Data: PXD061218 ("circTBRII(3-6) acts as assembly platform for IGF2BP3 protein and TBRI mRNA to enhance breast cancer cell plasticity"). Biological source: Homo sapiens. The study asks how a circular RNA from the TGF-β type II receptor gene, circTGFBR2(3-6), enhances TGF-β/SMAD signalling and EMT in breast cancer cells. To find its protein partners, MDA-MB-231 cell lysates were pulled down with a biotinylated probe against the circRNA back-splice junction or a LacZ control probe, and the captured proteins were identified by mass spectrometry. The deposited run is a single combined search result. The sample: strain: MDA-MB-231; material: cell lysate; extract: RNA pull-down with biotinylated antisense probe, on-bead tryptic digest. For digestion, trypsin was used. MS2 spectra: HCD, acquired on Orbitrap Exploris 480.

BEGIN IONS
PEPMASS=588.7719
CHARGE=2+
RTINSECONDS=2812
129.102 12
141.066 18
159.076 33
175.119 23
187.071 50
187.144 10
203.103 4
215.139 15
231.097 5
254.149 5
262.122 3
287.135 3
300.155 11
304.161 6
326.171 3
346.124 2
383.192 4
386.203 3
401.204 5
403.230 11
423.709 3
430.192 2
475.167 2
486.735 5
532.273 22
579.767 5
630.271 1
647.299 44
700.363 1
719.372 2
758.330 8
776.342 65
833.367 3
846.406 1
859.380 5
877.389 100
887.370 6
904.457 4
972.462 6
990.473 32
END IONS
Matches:
#1 GELTEDEVER, 99%
Molecular formula: C47H77N13O22
Explained intensity: 89%
Bonds covered: 8 of 9
Organism: Homo sapiens
Observed mass: 1175.529 Da
Peptide ends: one end was not made by the enzyme
Peak assignments:
159.08 → a2
175.12 → y1
187.07 → b2
187.14 → internal LT-CO
203.10 → internal TE-CO
215.14 → internal LT
231.10 → internal TE
287.14 → y2-NH3
300.16 → b3
304.16 → y2
346.12 → internal TED
383.19 → b4-H2O
386.20 → y3-NH3
401.20 → b4
403.23 → y3
430.19 → y7-H2O++
475.17 → internal TEDE
486.74 → y8-H2O++
532.27 → y4
579.77 → precursor-H2O++
630.27 → y5-NH3
647.30 → y5
758.33 → y6-H2O
776.34 → y6
859.38 → y7-H2O
877.39 → y7
972.46 → y8-H2O
990.47 → y8